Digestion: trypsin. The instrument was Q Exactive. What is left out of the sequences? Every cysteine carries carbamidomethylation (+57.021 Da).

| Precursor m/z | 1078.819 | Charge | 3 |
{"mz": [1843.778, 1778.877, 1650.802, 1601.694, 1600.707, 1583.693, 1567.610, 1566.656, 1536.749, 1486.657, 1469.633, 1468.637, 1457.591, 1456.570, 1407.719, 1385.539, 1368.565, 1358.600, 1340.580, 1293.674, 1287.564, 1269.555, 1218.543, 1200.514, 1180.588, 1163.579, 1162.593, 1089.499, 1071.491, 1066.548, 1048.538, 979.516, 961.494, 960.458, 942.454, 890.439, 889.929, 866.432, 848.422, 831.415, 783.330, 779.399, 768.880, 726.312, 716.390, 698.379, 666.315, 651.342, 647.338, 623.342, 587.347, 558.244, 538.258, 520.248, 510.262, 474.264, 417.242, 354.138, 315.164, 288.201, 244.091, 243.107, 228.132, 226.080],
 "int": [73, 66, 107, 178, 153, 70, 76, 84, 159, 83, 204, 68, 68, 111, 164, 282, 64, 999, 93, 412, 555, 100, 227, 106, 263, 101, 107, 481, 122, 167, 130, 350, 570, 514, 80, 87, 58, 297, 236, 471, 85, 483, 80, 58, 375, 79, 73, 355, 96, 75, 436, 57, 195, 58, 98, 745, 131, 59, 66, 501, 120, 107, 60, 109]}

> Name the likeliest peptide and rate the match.
IAESHLQSISNLNENQAS(ph)EEEDELGELR
Confidence in the match: 99%

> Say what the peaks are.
{"NE-H2O internal": 226.080, "NL internal": 228.132, "NQ internal": 243.107, "NE internal": 244.091, "y2": 288.201, "ISN internal": 315.164, "ESH internal": 354.138, "y3": 417.242, "y4": 474.264, "a5": 510.262, "b5-H2O": 520.248, "b5": 538.258, "y5": 587.347, "b12(2+)": 647.338, "b6": 651.342, "y6-H2O": 698.379, "y6": 716.390, "b14(2+)": 768.880, "b7": 779.399, "y7": 831.415, "b8-H2O": 848.422, "b8": 866.432, "b16(2+)": 889.929, "y8-H2O": 942.454, "y8": 960.458, "b9": 979.516, "b10-H2O": 1048.538, "b10": 1066.548, "y9-H2O": 1071.491, "y9": 1089.499, "b11": 1180.588, "y10": 1218.543, "y11-H3PO4": 1287.564, "b12": 1293.674, "y23-NH3(2+)": 1340.580, "y12-H3PO4": 1358.600, "y11": 1385.539, "b13": 1407.719, "y12": 1456.570, "y13-H3PO4": 1486.657, "b14": 1536.749, "y13-NH3": 1567.610, "y14-H3PO4": 1600.707, "b15": 1650.802, "y16-H3PO4": 1843.778}